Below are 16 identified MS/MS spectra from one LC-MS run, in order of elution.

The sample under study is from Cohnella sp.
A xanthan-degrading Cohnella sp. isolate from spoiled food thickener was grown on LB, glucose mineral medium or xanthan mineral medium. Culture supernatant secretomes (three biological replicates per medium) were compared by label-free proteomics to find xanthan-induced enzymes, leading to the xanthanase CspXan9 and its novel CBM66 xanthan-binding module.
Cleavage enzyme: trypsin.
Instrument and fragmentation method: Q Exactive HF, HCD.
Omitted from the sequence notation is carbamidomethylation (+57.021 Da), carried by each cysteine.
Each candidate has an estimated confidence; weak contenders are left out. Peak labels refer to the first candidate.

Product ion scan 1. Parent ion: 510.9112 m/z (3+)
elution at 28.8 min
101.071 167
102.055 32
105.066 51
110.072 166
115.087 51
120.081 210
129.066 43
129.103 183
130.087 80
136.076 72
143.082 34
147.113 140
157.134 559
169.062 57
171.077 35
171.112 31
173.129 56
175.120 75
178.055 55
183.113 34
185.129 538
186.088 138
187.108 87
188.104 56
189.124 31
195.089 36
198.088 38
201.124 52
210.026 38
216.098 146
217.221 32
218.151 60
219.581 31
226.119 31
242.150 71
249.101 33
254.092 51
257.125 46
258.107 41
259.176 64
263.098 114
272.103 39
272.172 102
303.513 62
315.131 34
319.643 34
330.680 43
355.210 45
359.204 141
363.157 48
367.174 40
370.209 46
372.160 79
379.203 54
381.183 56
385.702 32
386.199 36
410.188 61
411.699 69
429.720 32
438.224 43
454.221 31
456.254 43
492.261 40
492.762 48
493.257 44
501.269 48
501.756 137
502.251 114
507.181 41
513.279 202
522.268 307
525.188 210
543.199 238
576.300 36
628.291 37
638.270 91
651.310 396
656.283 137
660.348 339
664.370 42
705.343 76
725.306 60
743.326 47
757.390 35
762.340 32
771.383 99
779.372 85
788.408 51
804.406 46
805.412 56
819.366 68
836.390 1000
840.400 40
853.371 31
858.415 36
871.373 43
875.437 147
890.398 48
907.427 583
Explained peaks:
147.113 y1
218.151 y2
355.210 y3
456.254 y4
513.279 y5
660.348 y6
330.680 y6^2
788.408 y7
195.089 b2
372.160 b7^2
871.373 b8
129.103 y1-H2O
130.087 y1-NH3
201.124 y2-NH3
771.383 y7-NH3
385.702 y7-H2O^2
492.762 y9-H2O^2
493.257 y9-NH3^2
725.306 b7-H2O
363.157 b7-H2O^2
853.371 b8-H2O
367.174 internal-GTHA
101.071 Q immonium
110.072 H immonium
120.081 F immonium
Top hit: HGCSSITQFGTHAK (very strong, 99%)
Error: +4.7 ppm; Order not fixed by the main ion series: H1-G2, C3-T7

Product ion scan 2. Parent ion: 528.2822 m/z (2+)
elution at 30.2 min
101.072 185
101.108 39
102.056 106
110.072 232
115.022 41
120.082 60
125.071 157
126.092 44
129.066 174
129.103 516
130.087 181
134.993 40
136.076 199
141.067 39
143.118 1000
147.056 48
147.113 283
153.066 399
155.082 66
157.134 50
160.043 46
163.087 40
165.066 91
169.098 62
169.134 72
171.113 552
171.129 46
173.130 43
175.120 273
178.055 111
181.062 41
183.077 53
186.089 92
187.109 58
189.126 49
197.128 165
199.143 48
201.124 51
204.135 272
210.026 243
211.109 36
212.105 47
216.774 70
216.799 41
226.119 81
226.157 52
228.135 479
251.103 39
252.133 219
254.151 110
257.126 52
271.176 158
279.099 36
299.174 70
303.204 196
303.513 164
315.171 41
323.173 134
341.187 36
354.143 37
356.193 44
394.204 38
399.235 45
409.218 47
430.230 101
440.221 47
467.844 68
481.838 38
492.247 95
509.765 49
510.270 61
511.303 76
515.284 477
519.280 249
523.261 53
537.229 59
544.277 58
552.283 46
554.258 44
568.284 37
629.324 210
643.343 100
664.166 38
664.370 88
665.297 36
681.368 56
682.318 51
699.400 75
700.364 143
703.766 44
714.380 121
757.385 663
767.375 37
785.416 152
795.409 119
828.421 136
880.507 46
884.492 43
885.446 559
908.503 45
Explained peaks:
147.113 y1
204.135 y2
303.204 y3
515.284 y5
629.324 y6
315.171 y6^2
700.364 y7
757.385 y8
828.421 y9
885.446 y10
171.113 b2
228.135 b3
299.174 b4
356.193 b5
129.103 y1-H2O
130.087 y1-NH3
187.109 y2-NH3
409.218 b6-H2O
523.261 b7-H2O
143.118 a2
271.176 a4
519.280 prec-H2O^2
101.072 internal-GA-CO
129.066 internal-GA
186.089 internal-AN
212.105 internal-NP
257.126 internal-GAGA
101.108 K immonium
Top hit: GLGAGANPDVGK (very strong, 99%)
Error: +8.6 ppm; Order not fixed by the main ion series: G1-L2, P8-D9

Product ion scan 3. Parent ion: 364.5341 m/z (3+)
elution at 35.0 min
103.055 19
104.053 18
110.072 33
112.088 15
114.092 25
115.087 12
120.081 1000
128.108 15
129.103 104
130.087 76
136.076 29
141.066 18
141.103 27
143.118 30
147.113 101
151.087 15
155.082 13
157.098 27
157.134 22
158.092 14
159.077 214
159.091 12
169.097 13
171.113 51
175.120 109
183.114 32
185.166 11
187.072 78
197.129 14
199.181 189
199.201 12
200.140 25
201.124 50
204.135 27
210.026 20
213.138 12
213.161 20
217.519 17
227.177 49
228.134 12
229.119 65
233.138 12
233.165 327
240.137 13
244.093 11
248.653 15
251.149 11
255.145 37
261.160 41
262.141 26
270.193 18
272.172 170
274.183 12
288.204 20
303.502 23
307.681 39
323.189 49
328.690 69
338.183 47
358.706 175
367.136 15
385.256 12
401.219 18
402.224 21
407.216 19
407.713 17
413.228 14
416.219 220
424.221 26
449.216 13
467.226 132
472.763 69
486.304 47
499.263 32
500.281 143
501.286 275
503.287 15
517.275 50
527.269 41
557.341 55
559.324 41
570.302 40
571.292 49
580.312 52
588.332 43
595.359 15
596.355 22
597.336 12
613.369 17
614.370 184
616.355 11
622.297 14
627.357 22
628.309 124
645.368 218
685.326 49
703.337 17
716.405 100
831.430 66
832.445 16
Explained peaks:
147.113 y1
262.141 y2
645.368 y6
323.189 y6^2
716.405 y7
358.706 y7^2
831.430 y8
416.219 y8^2
472.763 y9^2
261.160 b2
129.103 y1-H2O
130.087 y1-NH3
627.357 y6-H2O
407.216 b8-NH3^2
233.165 a2
159.077 internal-DA-CO
187.072 internal-DA
201.124 internal-LD-CO
229.119 internal-LD
244.093 internal-DAG
270.193 internal-RI
112.088 R-NH3 immonium
120.081 F immonium
Top hit: FLDAGGRIDK (very strong, 99%)
Error: +3.1 ppm; Order not fixed by the main ion series: G5-I8

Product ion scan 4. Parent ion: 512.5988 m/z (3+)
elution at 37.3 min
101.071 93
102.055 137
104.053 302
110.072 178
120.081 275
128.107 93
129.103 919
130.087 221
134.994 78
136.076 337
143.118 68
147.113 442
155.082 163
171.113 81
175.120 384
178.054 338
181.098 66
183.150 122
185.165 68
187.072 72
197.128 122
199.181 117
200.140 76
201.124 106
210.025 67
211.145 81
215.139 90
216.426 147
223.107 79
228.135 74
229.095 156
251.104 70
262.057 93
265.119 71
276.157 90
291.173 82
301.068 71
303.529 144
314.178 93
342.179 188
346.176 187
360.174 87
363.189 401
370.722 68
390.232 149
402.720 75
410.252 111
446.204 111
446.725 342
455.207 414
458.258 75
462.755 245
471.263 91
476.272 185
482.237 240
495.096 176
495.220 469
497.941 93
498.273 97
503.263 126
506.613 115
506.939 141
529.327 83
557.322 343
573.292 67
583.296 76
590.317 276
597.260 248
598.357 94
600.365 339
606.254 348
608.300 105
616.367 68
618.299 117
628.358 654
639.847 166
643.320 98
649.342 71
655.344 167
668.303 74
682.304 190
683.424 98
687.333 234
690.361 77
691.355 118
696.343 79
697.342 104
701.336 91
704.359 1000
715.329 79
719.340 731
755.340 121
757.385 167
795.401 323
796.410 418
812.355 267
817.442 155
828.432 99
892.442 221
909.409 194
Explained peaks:
147.113 y1
276.157 y2
363.189 y3
476.272 y4
590.317 y5
704.359 y6
817.442 y7
606.254 b5
719.340 b6
360.174 b6^2
129.103 y1-H2O
130.087 y1-NH3
458.258 y4-H2O
573.292 y5-NH3
687.333 y6-NH3
655.344 b6-CH4SO
701.336 b6-H2O
342.179 internal-INN
102.055 E immonium
104.053 M immonium
Top hit: M[+15.9949]NKTDLINNISEK (very strong, 99%)
Error: +5.5 ppm; Order not fixed by the main ion series: M1-D5

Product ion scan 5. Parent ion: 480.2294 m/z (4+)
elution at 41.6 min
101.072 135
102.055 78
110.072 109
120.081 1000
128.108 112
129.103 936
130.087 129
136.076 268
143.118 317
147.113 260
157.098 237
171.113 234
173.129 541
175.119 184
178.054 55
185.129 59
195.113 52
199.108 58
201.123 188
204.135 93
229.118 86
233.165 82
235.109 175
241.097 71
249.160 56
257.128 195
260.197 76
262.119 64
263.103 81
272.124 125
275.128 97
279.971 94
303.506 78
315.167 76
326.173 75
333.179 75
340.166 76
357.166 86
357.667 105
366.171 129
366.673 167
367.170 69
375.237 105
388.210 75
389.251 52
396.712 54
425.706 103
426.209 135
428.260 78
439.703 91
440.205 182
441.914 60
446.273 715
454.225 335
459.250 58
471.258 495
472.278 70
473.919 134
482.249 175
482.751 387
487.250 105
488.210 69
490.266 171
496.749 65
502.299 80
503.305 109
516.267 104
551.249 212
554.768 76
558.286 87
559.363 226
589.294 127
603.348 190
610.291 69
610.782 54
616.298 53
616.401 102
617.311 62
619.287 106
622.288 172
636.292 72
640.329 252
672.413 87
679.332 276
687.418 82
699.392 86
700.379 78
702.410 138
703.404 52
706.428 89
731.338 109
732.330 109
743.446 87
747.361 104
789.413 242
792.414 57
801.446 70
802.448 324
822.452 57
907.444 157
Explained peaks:
147.113 y1
204.135 y2
333.179 y3
551.249 y5
622.288 y6
275.128 b2
388.210 b3
459.250 b4
516.267 b5
679.332 b6
340.166 b6^2
792.414 b7
396.712 b7^2
907.444 b8
454.225 b8^2
129.103 y1-H2O
130.087 y1-NH3
315.167 y3-H2O
487.250 y5-CH4SO
558.286 y6-CH4SO
732.330 y7-H2O
366.673 y7-H2O^2
101.072 Q immonium
102.055 E immonium
110.072 H immonium
120.081 F immonium
136.076 Y immonium
Top hit: HHIAGYLDFNQAAM[+15.9949]EGK (very strong, 99%)
Error: +2.4 ppm; Order not fixed by the main ion series: F9-Q11, A13-M14
Looks chimeric with: DRSEKDFLGTIR, 3+, precursor 479.59. Ions: y1 175.119, y3 389.251, y4 446.273, b4 488.210, y6 706.428, b6 731.338

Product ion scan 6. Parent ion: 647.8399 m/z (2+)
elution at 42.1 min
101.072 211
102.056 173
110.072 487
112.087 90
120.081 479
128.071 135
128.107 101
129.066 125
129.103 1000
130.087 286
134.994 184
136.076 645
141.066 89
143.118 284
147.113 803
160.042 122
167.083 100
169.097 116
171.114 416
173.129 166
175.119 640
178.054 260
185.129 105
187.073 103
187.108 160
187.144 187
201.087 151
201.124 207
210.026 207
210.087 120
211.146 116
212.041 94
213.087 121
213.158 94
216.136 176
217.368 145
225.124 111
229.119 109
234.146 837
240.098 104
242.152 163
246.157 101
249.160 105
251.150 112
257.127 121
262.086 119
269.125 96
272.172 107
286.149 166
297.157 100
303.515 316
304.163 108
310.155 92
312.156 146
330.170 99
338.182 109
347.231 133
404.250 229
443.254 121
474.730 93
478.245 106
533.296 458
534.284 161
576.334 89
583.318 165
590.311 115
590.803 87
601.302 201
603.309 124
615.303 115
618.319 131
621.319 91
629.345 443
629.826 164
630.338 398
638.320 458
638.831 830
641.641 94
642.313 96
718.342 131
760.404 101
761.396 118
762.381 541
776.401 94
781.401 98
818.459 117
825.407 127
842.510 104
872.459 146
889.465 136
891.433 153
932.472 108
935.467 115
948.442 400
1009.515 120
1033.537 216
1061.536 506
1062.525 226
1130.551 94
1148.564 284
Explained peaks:
147.113 y1
234.146 y2
347.231 y3
404.250 y4
533.296 y5
761.396 y7
1009.515 y9
583.318 y10^2
286.149 b2
762.381 b6
891.433 b7
948.442 b8
474.730 b8^2
1061.536 b9
1148.564 b10
129.103 y1-H2O
130.087 y1-NH3
216.136 y2-H2O
269.125 b2-NH3
629.345 b5-H2O
1130.551 b10-H2O
102.056 a1
1033.537 a9
638.831 prec-H2O^2
312.156 internal-TLD-H2O
330.170 internal-TLD
112.087 R-NH3 immonium
120.081 F immonium
Top hit: ERFTLDEGLSK (very strong, 99%)
Error: +6.8 ppm; Order not fixed by the main ion series: F3-T4, L5-D6

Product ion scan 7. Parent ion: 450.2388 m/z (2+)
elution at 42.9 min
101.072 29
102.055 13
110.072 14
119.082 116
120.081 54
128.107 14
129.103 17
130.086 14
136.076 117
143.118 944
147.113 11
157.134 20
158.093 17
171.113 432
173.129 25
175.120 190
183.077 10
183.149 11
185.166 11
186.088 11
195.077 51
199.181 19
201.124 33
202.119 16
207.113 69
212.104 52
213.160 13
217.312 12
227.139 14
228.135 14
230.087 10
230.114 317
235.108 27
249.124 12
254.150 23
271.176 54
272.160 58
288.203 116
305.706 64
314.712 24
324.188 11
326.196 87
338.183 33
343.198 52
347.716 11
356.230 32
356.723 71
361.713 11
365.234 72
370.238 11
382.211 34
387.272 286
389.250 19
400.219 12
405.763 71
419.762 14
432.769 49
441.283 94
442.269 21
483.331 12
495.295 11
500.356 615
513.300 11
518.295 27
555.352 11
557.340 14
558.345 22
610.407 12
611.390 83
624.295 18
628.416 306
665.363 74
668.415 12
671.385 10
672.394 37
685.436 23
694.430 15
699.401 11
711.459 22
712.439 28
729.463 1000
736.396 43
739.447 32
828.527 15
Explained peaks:
175.120 y1
288.203 y2
389.250 y3
518.295 y4
665.363 y5
736.396 y6
235.108 b2
158.093 y1-NH3
271.176 y2-NH3
207.113 a2
102.055 E immonium
120.081 F immonium
136.076 Y immonium
Top hit: YAFETIR (strong, 90%)
Error: +9.1 ppm; Order not fixed by the main ion series: none

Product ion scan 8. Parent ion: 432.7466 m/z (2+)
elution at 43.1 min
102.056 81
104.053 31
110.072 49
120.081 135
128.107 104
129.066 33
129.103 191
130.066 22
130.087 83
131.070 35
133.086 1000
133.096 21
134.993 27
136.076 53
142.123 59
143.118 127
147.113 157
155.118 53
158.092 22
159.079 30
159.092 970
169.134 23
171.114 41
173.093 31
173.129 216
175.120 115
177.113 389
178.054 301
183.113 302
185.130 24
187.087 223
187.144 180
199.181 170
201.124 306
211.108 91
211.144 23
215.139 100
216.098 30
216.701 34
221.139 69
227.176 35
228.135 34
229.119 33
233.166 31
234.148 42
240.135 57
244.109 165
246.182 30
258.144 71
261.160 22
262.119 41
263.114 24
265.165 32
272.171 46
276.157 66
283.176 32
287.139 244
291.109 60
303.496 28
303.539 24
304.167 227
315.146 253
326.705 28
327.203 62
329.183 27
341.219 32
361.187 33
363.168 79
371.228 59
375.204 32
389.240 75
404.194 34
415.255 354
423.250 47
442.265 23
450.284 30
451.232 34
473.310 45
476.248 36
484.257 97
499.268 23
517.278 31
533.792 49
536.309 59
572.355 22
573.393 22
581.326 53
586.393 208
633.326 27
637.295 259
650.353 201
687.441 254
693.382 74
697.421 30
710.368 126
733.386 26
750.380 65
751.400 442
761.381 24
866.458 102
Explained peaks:
147.113 y1
276.157 y2
389.240 y3
536.309 y4
650.353 y5
751.400 y6
215.139 b2
329.183 b3
476.248 b4
129.103 y1-H2O
130.087 y1-NH3
258.144 y2-H2O
371.228 y3-H2O
633.326 y5-NH3
733.386 y6-H2O
187.144 a2
102.056 E immonium
120.081 F immonium
Top hit: ITNFLEK (very strong, 99%)
Error: +3.9 ppm; Order not fixed by the main ion series: none

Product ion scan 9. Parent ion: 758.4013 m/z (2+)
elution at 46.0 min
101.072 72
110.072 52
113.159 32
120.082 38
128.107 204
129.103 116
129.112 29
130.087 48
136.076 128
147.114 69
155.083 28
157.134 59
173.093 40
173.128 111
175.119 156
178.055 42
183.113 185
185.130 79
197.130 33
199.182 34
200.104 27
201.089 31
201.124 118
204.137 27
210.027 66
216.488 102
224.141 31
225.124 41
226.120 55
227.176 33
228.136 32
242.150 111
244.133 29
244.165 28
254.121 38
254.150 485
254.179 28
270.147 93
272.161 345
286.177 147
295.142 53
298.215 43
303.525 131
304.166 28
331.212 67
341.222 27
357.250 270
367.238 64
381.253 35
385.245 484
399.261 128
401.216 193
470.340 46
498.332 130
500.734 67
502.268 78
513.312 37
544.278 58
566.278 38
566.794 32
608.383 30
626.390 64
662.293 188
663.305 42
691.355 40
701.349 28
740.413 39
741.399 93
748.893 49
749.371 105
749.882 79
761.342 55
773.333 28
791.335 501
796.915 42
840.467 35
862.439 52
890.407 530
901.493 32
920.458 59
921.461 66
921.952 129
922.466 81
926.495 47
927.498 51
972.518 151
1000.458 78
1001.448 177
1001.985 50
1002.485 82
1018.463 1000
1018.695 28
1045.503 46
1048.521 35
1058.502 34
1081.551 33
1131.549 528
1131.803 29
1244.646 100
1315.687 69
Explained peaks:
175.119 y1
304.166 y2
401.216 y3
502.268 y4
662.293 y5
791.335 y6
890.407 y7
1018.463 y8
1131.549 y9
566.278 y9^2
1244.646 y10
1315.687 y11
201.124 b2
272.161 b3
385.245 b4
498.332 b5
626.390 b6
773.333 y6-H2O
1000.458 y8-H2O
1001.448 y8-NH3
500.734 y8-H2O^2
183.113 b2-H2O
254.150 b3-H2O
367.238 b4-H2O
608.383 b6-H2O
173.128 a2
244.165 a3
357.250 a4
749.882 prec-NH3^2
155.083 internal-TA-H2O
157.134 internal-AL-CO
173.093 internal-TA
185.130 internal-AL
199.182 internal-LI-CO
227.176 internal-LI
228.136 internal-QV
242.150 internal-IQ
286.177 internal-TAL
298.215 internal-ALI
341.222 internal-IQV
399.261 internal-TALI
101.072 Q immonium
129.112 R immonium
Top hit: VTALIQVECTPER (very strong, 99%)
Error: +7.8 ppm; Order not fixed by the main ion series: V1-T2

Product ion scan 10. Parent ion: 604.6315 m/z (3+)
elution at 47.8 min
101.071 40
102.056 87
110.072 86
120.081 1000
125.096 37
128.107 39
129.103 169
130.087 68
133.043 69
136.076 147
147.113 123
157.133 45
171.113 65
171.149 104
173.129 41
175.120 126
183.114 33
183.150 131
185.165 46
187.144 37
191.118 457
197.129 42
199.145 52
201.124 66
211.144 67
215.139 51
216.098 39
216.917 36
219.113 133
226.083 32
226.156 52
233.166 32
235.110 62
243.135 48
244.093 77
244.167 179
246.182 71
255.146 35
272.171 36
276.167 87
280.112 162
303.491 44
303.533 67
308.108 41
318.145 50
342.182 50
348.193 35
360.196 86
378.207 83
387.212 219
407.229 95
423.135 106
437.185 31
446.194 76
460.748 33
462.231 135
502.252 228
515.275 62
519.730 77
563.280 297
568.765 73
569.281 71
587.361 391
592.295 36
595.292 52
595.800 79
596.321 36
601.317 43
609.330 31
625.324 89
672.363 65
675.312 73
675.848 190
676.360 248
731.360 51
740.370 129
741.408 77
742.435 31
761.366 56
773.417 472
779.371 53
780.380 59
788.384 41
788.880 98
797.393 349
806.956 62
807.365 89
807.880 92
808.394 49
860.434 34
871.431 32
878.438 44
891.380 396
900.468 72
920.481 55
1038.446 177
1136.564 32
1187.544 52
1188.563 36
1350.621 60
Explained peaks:
147.113 y1
244.167 y2
407.229 y3
920.481 y7
460.748 y7^2
1136.564 y9
625.324 y10^2
675.848 y11^2
740.370 y12^2
797.393 y13^2
219.113 b2
129.103 y1-H2O
130.087 y1-NH3
226.156 y2-H2O
731.360 y12-H2O^2
788.384 y13-H2O^2
788.880 y13-NH3^2
191.118 a2
102.056 E immonium
120.081 F immonium
136.076 Y immonium
Top hit: AFNETLESIREDYPK (very strong, 98%)
Error: -0.6 ppm; Order not fixed by the main ion series: A1-F2, E7-S8, I9-D12
Looks chimeric with: RPGGFCTDFPLTGETR, 3+, precursor 604.29. Ions: y1 175.120, y2 276.167, y4 462.231, b5 515.275, y5 563.280, y6 676.360, y7 773.417, b8 891.380, b9 1038.446

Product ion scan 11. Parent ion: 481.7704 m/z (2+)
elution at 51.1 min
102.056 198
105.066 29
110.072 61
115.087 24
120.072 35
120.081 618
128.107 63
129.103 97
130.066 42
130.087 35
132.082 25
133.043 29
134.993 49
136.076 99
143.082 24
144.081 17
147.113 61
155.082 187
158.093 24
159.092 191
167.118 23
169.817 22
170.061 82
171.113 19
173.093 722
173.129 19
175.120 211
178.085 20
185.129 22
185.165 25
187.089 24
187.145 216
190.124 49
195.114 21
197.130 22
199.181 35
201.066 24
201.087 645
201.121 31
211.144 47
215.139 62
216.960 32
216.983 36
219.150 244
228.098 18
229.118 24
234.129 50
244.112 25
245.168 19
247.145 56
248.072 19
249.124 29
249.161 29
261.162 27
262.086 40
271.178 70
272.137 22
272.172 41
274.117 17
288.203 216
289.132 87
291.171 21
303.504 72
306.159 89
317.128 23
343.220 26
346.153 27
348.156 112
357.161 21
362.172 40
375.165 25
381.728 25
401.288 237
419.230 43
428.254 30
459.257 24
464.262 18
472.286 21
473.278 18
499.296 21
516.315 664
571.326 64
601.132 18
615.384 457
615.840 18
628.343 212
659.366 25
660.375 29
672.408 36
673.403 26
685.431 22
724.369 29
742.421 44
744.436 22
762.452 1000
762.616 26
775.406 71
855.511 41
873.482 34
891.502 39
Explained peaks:
175.120 y1
288.203 y2
401.288 y3
516.315 y4
615.384 y5
762.452 y6
381.728 y6^2
891.502 y7
201.087 b2
348.156 b3
158.093 y1-NH3
271.178 y2-NH3
744.436 y6-H2O
873.482 y7-H2O
173.093 a2
219.150 internal-FV-CO
229.118 internal-DI
247.145 internal-FV
362.172 internal-FVD
102.056 E immonium
120.081 F immonium
Top hit: AEFVDIIR (strong, 95%)
Error: +3.1 ppm; Order not fixed by the main ion series: none

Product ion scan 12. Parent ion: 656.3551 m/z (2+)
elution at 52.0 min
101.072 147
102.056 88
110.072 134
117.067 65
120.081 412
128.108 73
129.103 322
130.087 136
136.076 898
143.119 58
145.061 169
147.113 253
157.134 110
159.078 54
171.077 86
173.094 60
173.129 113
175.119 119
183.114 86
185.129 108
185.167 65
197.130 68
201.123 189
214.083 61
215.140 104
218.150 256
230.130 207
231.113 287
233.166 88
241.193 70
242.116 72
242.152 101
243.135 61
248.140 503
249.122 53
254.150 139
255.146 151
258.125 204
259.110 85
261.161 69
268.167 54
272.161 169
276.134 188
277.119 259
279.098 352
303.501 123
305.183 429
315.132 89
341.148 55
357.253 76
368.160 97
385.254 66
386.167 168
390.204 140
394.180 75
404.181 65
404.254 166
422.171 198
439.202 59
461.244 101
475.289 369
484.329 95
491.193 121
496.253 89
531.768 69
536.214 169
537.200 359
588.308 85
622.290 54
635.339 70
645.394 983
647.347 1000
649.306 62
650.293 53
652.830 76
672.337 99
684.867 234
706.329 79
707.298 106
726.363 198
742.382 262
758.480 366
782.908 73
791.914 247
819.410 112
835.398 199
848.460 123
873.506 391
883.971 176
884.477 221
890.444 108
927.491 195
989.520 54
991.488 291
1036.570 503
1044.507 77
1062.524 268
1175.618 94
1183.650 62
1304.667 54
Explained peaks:
147.113 y1
218.150 y2
305.183 y3
404.254 y4
475.289 y5
645.394 y7
758.480 y8
873.506 y9
1036.570 y10
1183.650 y11
276.134 b2
439.202 b3
129.103 y1-H2O
130.087 y1-NH3
201.123 y2-NH3
258.125 b2-H2O
259.110 b2-NH3
422.171 b3-NH3
536.214 b4-H2O
537.200 b4-NH3
649.306 b5-H2O
819.410 b7-H2O
890.444 b8-H2O
989.520 b9-H2O
101.072 a1
248.140 a2
647.347 prec-H2O^2
157.134 internal-IA-CO
159.078 internal-SA
185.129 internal-IA
242.152 internal-GIA
279.098 internal-YD
120.081 F immonium
136.076 Y immonium
Top hit: QFYDIGIAVSAK (very strong, 99%)
Error: +6.5 ppm; Order not fixed by the main ion series: G6-I7

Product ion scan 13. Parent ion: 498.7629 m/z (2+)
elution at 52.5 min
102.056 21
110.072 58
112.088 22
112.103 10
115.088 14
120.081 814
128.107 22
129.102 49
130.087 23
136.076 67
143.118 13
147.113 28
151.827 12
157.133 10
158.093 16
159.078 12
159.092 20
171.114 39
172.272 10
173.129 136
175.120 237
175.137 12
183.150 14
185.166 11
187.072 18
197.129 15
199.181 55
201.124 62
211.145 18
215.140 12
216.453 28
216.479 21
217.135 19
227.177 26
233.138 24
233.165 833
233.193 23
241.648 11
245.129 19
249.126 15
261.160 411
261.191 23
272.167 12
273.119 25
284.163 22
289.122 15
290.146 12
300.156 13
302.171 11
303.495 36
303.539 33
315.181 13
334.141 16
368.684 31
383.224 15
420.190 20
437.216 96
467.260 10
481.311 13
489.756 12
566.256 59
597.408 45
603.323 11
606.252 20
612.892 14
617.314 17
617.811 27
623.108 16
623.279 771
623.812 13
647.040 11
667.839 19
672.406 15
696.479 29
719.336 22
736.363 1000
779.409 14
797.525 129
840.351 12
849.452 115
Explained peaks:
175.120 y1
290.146 y2
437.216 y3
566.256 y4
623.279 y5
736.363 y6
368.684 y6^2
849.452 y7
261.160 b2
158.093 y1-NH3
273.119 y2-NH3
420.190 y3-NH3
606.252 y5-NH3
719.336 y6-NH3
233.165 a2
489.756 prec-H2O^2
143.118 internal-IG-CO
159.078 internal-GE-CO
171.114 internal-IG
187.072 internal-GE
199.181 internal-LI-CO
227.177 internal-LI
300.156 internal-IGE
334.141 internal-GEF
102.056 E immonium
112.088 R-NH3 immonium
120.081 F immonium
Top hit: FLIGEFDR (very strong, 99%)
Error: +3.6 ppm; Order not fixed by the main ion series: none

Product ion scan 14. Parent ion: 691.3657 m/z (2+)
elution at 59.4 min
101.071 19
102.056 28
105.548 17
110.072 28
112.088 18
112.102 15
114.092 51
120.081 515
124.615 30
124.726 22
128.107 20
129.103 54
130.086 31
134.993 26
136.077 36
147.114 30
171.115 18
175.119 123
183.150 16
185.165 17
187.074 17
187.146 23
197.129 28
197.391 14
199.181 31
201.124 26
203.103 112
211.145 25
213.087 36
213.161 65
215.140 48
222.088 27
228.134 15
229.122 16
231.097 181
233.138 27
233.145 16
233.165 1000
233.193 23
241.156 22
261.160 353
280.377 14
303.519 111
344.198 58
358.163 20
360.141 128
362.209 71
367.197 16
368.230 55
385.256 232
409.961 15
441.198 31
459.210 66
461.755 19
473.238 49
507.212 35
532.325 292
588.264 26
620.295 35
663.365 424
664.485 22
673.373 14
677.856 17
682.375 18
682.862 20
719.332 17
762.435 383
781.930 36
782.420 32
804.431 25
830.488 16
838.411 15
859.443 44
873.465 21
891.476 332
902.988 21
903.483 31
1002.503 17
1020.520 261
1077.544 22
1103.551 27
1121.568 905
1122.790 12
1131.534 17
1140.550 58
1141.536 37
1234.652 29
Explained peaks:
175.119 y1
385.256 y3
532.325 y4
663.365 y5
762.435 y6
891.476 y7
1020.520 y8
1121.568 y9
1234.652 y10
261.160 b2
362.209 b3
620.295 b5
368.230 y3-NH3
873.465 y7-H2O
1002.503 y8-H2O
1103.551 y9-H2O
344.198 b3-H2O
473.238 b4-H2O
233.165 a2
183.150 internal-PL-CO
187.146 internal-IT-CO
197.129 internal-IT-H2O
203.103 internal-TE-CO
211.145 internal-PL
213.087 internal-TE-H2O
215.140 internal-IT
231.097 internal-TE
358.163 internal-EEV
360.141 internal-TEE
459.210 internal-TEEV
102.056 E immonium
112.088 R-NH3 immonium
120.081 F immonium
Top hit: FITEEVMFPLR (very strong, 99%)
Error: +4.1 ppm; Order not fixed by the main ion series: P9-L10

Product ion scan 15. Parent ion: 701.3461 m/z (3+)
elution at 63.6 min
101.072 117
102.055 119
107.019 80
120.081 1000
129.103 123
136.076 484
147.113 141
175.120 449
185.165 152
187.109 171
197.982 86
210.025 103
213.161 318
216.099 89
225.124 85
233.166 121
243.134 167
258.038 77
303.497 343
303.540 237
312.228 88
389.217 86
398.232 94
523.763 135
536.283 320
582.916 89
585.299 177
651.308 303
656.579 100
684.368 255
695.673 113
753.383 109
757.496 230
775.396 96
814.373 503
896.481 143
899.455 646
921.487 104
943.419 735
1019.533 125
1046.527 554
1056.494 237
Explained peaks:
175.120 y1
389.217 y3
536.283 y4
651.308 y5
814.373 y6
943.419 y7
1056.494 y8
585.299 b5
684.368 b6
899.455 b8
1046.527 b9
523.763 b9^2
753.383 b7-H2O
187.109 a2
695.673 prec-NH3^3
216.099 internal-SQ
225.124 internal-LE-H2O
243.134 internal-LE
101.072 Q immonium
102.055 E immonium
120.081 F immonium
136.076 Y immonium
Top hit: DVDRVVSQFLEYDFVDR (very strong, 99%)
Error: +2.3 ppm; Order not fixed by the main ion series: D1-V5, S7-Q8, V15-D16

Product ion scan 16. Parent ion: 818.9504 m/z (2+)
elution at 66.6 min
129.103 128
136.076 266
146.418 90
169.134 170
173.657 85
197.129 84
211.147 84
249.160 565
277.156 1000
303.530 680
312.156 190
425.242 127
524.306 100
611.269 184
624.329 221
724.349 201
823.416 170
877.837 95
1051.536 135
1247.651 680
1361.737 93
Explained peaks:
611.269 y5
724.349 y6
823.416 y7
1051.536 y9
1247.651 y11
624.329 y11^2
277.156 b2
129.103 y1-H2O
249.160 a2
169.134 internal-PV-CO
197.129 internal-PV
312.156 internal-PVD
425.242 internal-LPVD
524.306 internal-PVDLV
136.076 Y immonium
Top hit: LYLPVDLVISDDFK (strong, 90%)
Error: +6.3 ppm; Order not fixed by the main ion series: L1-Y2, P4-V5, D6-L7, S10-K14